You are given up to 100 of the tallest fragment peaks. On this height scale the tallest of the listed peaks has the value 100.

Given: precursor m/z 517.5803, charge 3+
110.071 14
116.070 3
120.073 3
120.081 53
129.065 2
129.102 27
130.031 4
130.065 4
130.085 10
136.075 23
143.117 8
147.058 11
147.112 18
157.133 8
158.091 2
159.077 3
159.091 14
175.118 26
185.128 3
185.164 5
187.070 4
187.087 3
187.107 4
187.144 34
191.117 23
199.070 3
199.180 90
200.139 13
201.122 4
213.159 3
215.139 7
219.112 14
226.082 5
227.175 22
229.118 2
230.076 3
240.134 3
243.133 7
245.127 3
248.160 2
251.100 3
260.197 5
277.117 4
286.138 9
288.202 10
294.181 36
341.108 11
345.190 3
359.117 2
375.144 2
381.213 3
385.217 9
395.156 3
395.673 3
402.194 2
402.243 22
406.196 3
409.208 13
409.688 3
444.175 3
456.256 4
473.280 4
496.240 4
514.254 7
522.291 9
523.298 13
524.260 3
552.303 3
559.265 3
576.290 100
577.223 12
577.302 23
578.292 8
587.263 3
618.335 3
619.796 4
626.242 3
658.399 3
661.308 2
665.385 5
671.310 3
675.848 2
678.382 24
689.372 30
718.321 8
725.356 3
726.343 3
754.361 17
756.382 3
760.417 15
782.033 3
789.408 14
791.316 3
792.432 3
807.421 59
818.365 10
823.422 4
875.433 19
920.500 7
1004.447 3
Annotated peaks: 175.118 y1 +R, 288.202 y2 +L, 402.243 y3 +N, 576.290 y4 +C[Propionamide], 689.372 y5 +L, 345.190 y5++, 760.417 y6 +A, 875.433 y7 +D, 219.112 b2 +AF, 577.223 b5 +END, 791.316 b7 +VD, 158.091 y1-NH3, 385.217 y3-NH3, 559.265 y4-NH3, 191.117 a2, 286.138 int VDA, 341.108 int END-H2O, 359.117 int END, 120.081 imm F
Match: AFENDVDALC[Propionamide]NLR
Match probability: 0.75
Competing matches: something unlisted (0.25)
Measured neutral mass: 1549.719 Da

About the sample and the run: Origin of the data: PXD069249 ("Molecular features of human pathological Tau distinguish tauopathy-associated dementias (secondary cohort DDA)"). Organism(s): Homo sapiens. Recorded for this sample: material: brain tissue, Brodmann area 39; extract: sarkosyl-insoluble fraction; clinical group: progressive supranuclear palsy. For digestion, trypsin was used. MS2 spectra: HCD, acquired on Q Exactive HF.